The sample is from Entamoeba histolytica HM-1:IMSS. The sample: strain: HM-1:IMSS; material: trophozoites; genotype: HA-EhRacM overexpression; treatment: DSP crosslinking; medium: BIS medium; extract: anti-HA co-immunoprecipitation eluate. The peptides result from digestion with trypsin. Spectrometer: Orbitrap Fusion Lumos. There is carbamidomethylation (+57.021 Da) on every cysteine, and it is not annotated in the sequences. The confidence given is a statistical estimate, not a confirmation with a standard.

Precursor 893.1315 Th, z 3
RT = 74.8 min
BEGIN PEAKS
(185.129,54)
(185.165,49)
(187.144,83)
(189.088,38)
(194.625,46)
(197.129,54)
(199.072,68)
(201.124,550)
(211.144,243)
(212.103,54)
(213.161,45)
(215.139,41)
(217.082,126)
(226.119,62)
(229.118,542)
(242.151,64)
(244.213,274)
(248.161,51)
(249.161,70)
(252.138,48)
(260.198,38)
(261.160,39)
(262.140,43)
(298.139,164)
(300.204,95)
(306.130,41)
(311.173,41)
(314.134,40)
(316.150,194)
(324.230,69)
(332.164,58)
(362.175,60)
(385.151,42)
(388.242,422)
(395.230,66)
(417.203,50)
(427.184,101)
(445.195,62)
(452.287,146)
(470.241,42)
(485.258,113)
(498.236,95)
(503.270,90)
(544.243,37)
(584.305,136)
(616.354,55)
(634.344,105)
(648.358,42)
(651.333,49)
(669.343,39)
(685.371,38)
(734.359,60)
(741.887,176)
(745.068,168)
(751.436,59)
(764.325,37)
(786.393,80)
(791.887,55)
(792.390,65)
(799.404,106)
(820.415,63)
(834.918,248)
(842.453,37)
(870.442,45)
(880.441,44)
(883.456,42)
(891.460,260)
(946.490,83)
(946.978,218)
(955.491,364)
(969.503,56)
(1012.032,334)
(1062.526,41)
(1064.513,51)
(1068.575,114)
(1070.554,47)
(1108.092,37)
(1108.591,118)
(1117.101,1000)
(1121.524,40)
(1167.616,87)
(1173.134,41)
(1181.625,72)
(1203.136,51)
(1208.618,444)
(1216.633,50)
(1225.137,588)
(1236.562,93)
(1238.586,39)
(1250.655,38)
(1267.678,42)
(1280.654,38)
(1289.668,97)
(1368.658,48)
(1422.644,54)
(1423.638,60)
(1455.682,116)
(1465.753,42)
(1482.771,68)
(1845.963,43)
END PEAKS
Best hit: VESEPLIQLADNTPLTNPEIN[Deamidated]GRR
Confidence in the match: almost certain
Mods: deamidation on N21 | Bond coverage: 16 of 23 | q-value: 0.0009 | Stretches of unproven order: N12-T13, P14-N17, P18-E19, G22-R24
Ions assigned: 185.129: int. LA, 187.144: int. LT-CO, 189.088: int. ES-CO, 194.625: y3 2+, 197.129: int. LT-H2O, 199.072: int. ES-H2O, 201.124: a2, 211.144: int. PL, 212.103: int. NP, 215.139: int. LT, 217.082: int. ES, 229.118: b2, 242.151: int. IQ, 252.138: y4 2+, 298.139: b3-H2O, 314.134: int. SEP, 316.150: b3, 324.230: int. PLI, 388.242: y3, 427.184: b4-H2O, 445.195: b4, 452.287: int. PLIQ, 470.241: y8-NH3 2+, 485.258: y4-H2O, 503.270: y4, 616.354: y5, 634.344: y11 2+, 741.887: y13 2+, 799.404: y14 2+, 834.918: y15 2+, 842.453: y7, 891.460: y16 2+, 946.490: y17-H2O 2+, 946.978: y17-NH3 2+, 955.491: y17 2+, 1012.032: y18 2+, 1068.575: y19 2+, 1108.092: y20-H2O 2+, 1108.591: y20-NH3 2+, 1117.101: y20 2+, 1181.625: y21 2+, 1216.633: y22-NH3 2+, 1225.137: y22 2+, 1250.655: y11-NH3, 1267.678: y11, 1280.654: y23-H2O 2+, 1289.668: y23 2+, 1465.753: y13-NH3, 1482.771: y13